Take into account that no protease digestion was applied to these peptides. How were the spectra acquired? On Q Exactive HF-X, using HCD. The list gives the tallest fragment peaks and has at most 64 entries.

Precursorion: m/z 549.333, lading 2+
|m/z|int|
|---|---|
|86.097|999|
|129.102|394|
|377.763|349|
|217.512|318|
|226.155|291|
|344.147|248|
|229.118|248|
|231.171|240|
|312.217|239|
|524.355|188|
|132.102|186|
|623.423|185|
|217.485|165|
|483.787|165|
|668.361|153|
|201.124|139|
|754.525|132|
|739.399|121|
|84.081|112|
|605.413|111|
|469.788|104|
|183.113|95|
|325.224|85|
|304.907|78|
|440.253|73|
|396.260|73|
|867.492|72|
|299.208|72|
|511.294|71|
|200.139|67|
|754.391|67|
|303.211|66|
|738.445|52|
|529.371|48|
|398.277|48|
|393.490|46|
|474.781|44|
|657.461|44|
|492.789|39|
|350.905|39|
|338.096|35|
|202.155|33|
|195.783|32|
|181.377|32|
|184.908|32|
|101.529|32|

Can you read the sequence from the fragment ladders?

The precursor sits at m/z 549.333 with charge 2+, so the neutral mass is 1096.651 Da.

y series, C-terminal residue first, counted from water plus a proton (19.018):
y1 132.102: +113.084 = L/I
y2 231.171: +99.069 = V
y 529.371: +298.200 = a gap that this step does not resolve
y 657.461: +128.090 = K
y 754.525: +97.064 = P
What is left from the last y ion to MH+: 343.13 = a gap that this step does not resolve

b series (read from the N-terminus; start 1.007, a proton):
b2 229.118: +228.111 = possibly D + L/I, or E + V, or M + P
b3 344.147: +115.029 = D
b 668.361: +324.214 = a gap that this step does not resolve
b 739.399: +71.038 = A
b 867.492: +128.093 = K
Difference between MH+ less water and the last b ion: 212.16 = possibly L/I + V

Across the two ladders, b 668.361 to the complement of y 529.371: 99.07 = V

These singly charged ions give only part of the sequence: [228.111]DPKVAKVL. L = Leu or Ile.

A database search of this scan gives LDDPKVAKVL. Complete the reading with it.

228.111: LD, 228.111 by calculation
Calculated mass 1096.649 Da; observed 1096.651 Da.

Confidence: 0.99
Fragment assignments:
84.08 → imm(K-NH3)
86.10 → imm(L/I)
132.10 → y1
200.14 → int. AK
201.12 → a2
226.16 → int. PK
229.12 → b2
231.17 → y2
299.21 → int. KVA
325.22 → int. PKV
344.15 → b3
377.76 → y7(2+)
396.26 → int. PKVA
398.28 → int. VAKV
440.25 → int. DPKV
474.78 → b9-H2O(2+)
483.79 → b9(2+)
492.79 → y9(2+)
524.36 → int. PKVAK
529.37 → y5
623.42 → int. PKVAKV
657.46 → y6
668.36 → b6
739.40 → b7
754.53 → y7
867.49 → b8